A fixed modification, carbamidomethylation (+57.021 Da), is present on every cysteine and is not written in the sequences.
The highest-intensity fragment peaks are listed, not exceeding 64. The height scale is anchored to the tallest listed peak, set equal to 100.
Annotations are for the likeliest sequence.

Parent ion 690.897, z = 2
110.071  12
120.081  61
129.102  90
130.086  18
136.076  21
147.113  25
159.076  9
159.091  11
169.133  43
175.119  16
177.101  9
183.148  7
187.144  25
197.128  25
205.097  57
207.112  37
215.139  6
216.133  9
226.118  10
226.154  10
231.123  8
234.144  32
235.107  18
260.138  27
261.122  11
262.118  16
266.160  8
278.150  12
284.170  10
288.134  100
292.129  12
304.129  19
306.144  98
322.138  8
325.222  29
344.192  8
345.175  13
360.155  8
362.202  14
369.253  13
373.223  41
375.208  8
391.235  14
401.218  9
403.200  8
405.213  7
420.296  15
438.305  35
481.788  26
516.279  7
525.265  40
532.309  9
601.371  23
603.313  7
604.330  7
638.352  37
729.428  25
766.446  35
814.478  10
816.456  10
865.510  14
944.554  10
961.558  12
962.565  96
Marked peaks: 288.134 -> b3-H2O+ | 306.144 -> b3+ | 962.565 -> y8+ | 129.102 -> y1-H2O+ | 120.081 -> imm(F) | 205.097 -> b2+ | 169.133 -> internal-PV-CO | 525.265 -> y4+ | 638.352 -> y5+ | 438.305 -> internal-IPVK | 766.446 -> y6+ | 234.144 -> y2+ | 325.222 -> internal-PVK | 481.788 -> y8++ | 729.428 -> internal-PVKLYQ | 197.128 -> internal-PV | 147.113 -> y1+ | 187.144 -> internal-TI-CO | 601.371 -> internal-PVKLY | 136.076 -> imm(Y) | 130.086 -> y1-NH3+ | 362.202 -> y3+ | 865.510 -> y7+ | 345.175 -> y3-NH3+ | 292.129 -> internal-YQ | 278.150 -> a3+ | 944.554 -> y8-H2O+ | 401.218 -> b4-H2O+ | 177.101 -> a2+ | 159.076 -> internal-GT | 216.133 -> y2-H2O+ | 375.208 -> y6-NH3++ | 344.192 -> y3-H2O+ | 516.279 -> b5+ | 405.213 -> internal-LYQ | 215.139 -> internal-TI
Assignment: FGTIPVKLYQSK
Estimated confidence: 0.99
Mods: none; Molecular formula: C66H105N15O17; Stretches of unproven order: F1-G2

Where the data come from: The sample: run type: standard. Spectra were acquired by HCD fragmentation. These are synthetic peptides, not a digest.